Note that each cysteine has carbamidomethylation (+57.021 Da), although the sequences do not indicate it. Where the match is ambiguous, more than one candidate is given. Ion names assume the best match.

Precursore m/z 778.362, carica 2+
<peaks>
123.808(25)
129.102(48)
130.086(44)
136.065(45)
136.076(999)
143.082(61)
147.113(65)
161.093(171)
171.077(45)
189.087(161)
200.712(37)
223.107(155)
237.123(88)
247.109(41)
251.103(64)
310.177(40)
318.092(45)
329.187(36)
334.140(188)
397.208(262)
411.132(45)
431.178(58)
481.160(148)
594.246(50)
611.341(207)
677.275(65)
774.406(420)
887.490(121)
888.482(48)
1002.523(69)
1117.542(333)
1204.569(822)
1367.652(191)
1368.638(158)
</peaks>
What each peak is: {"y1+ +K": 147.113, "y2+ +Y": 310.177, "y3+ +S": 397.208, "y5+ +TL": 611.341, "y6+ +Y": 774.406, "y7+ +I": 887.490, "y8+ +D": 1002.523, "y9+ +D": 1117.542, "y10+ +S": 1204.569, "y11+ +Y": 1367.652, "b2+ +ST": 189.087, "y1-H2O+": 129.102, "y1-NH3+": 130.086, "b2-H2O+": 171.077, "b3-H2O+": 334.140, "a2+": 161.093, "internal-YS-CO": 223.107, "internal-YS": 251.103, "internal-SDD": 318.092, "internal-SDDI": 431.178, "internal-YSDD": 481.160, "imm. Y": 136.076}
Matches:
#1 STYSDDIYTLSYK (almost certain)
PTMs: none; Elemental formula: C70H102N14O26; Monoisotopic mass: 1554.7090 Da; Share of listed intensity explained: 87%; Bonds covered: 10 of 12; Species: Trichoplusia ni; Observed mass: 1554.709 Da; Residues the ladder does not order: S1-T2, T9-L10

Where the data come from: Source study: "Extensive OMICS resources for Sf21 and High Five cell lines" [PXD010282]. The study covers Spodoptera frugiperda and Trichoplusia ni. Recorded for this sample: strain: High Five; material: cells; extract: tryptic peptides, high pH reversed-phase prefractionated; method: MaxQuant Andromeda peak list, HCD FTMS. The peptides result from digestion with trypsin. Processing: isotope clusters collapsed and converted to charge 1; other peaks left as measured.